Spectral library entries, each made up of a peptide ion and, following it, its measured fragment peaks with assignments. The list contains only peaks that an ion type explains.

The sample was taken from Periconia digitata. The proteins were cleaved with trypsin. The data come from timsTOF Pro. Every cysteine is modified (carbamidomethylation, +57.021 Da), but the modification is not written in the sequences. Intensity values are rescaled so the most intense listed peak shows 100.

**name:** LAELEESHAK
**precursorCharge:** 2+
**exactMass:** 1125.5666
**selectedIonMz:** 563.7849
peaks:
314.168	6 "b3"
355.205	1 "y3"
442.235	11 "y4"
483.175	3 "internal-EESH"
554.775	11 "precursor-18^2"
556.299	4 "b5"
571.281	7 "y5"
682.309	4 "y6-18"
685.331	6 "b6"
700.324	30 "y6"
813.402	50 "y7"
924.434	31 "y8-18"
942.444	100 "y8"
980.457	1 "b9"
995.476	2 "y9-18"
1013.478	57 "y9"
1126.569	83 "precursor"
Confidence: high